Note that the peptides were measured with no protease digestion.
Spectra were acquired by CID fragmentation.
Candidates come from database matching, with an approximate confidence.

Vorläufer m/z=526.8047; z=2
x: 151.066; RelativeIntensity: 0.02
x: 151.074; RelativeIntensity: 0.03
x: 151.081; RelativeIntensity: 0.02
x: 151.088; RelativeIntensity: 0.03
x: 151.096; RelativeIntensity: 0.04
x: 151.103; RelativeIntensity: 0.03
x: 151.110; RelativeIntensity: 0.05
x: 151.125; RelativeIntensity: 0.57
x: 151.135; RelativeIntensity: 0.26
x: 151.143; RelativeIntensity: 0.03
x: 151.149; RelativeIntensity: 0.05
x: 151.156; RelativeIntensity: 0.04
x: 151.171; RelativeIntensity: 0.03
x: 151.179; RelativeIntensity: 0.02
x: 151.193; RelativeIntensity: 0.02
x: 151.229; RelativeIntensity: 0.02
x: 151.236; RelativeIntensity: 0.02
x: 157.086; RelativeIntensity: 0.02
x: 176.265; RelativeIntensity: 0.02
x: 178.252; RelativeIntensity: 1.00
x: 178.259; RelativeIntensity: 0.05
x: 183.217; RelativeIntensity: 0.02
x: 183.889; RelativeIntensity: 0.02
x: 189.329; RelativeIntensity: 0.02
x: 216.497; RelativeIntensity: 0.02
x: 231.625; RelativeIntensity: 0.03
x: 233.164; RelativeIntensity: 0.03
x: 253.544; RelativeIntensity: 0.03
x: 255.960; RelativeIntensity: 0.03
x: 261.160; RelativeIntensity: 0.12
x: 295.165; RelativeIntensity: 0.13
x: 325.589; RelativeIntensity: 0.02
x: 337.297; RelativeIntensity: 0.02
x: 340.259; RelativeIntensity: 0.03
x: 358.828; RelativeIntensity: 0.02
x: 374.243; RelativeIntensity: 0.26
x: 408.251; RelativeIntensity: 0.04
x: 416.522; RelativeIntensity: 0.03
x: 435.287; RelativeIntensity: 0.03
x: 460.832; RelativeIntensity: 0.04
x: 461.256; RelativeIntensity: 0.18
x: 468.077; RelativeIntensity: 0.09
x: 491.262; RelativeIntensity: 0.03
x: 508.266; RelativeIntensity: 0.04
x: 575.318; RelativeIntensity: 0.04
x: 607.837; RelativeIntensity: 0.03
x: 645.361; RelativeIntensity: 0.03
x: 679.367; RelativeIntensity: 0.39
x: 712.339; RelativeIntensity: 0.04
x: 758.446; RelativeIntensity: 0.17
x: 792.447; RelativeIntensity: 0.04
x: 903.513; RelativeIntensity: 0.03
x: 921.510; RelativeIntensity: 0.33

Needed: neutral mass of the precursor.
1051.595 Da [(m/z − 1.00728) × 2].

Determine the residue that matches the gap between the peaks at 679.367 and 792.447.
The gap comes to 113.080. The residue that fits is leucine or isoleucine (L/I), residue mass 113.084.

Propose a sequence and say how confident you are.
FILPSSLYL (confidence 99%)

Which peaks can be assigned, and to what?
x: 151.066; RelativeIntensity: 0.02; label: ?
x: 151.074; RelativeIntensity: 0.03; label: ?
x: 151.081; RelativeIntensity: 0.02; label: ?
x: 151.088; RelativeIntensity: 0.03; label: ?
x: 151.096; RelativeIntensity: 0.04; label: ?
x: 151.103; RelativeIntensity: 0.03; label: ?
x: 151.110; RelativeIntensity: 0.05; label: ?
x: 151.125; RelativeIntensity: 0.57; label: ?
x: 151.135; RelativeIntensity: 0.26; label: ?
x: 151.143; RelativeIntensity: 0.03; label: ?
x: 151.149; RelativeIntensity: 0.05; label: ?
x: 151.156; RelativeIntensity: 0.04; label: ?
x: 151.171; RelativeIntensity: 0.03; label: ?
x: 151.179; RelativeIntensity: 0.02; label: ?
x: 151.193; RelativeIntensity: 0.02; label: ?
x: 151.229; RelativeIntensity: 0.02; label: ?
x: 151.236; RelativeIntensity: 0.02; label: ?
x: 157.086; RelativeIntensity: 0.02; label: ?
x: 176.265; RelativeIntensity: 0.02; label: ?
x: 178.252; RelativeIntensity: 1.00; label: ?
x: 178.259; RelativeIntensity: 0.05; label: ?
x: 183.217; RelativeIntensity: 0.02; label: ?
x: 183.889; RelativeIntensity: 0.02; label: ?
x: 189.329; RelativeIntensity: 0.02; label: ?
x: 216.497; RelativeIntensity: 0.02; label: ?
x: 231.625; RelativeIntensity: 0.03; label: ?
x: 233.164; RelativeIntensity: 0.03; label: a2
x: 253.544; RelativeIntensity: 0.03; label: ?
x: 255.960; RelativeIntensity: 0.03; label: ?
x: 261.160; RelativeIntensity: 0.12; label: b2
x: 295.165; RelativeIntensity: 0.13; label: y2
x: 325.589; RelativeIntensity: 0.02; label: ?
x: 337.297; RelativeIntensity: 0.02; label: ?
x: 340.259; RelativeIntensity: 0.03; label: ?
x: 358.828; RelativeIntensity: 0.02; label: ?
x: 374.243; RelativeIntensity: 0.26; label: b3
x: 408.251; RelativeIntensity: 0.04; label: y3
x: 416.522; RelativeIntensity: 0.03; label: ?
x: 435.287; RelativeIntensity: 0.03; label: ?
x: 460.832; RelativeIntensity: 0.04; label: ?
x: 461.256; RelativeIntensity: 0.18; label: ?
x: 468.077; RelativeIntensity: 0.09; label: ?
x: 491.262; RelativeIntensity: 0.03; label: ?
x: 508.266; RelativeIntensity: 0.04; label: ?
x: 575.318; RelativeIntensity: 0.04; label: ?
x: 607.837; RelativeIntensity: 0.03; label: ?
x: 645.361; RelativeIntensity: 0.03; label: b6
x: 679.367; RelativeIntensity: 0.39; label: y6
x: 712.339; RelativeIntensity: 0.04; label: ?
x: 758.446; RelativeIntensity: 0.17; label: b7
x: 792.447; RelativeIntensity: 0.04; label: y7
x: 903.513; RelativeIntensity: 0.03; label: ?
x: 921.510; RelativeIntensity: 0.33; label: b8

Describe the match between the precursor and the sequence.
Computed m/z 526.8050, giving -0.5 ppm error.

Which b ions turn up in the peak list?
b2, b3, b6, b7 and b8.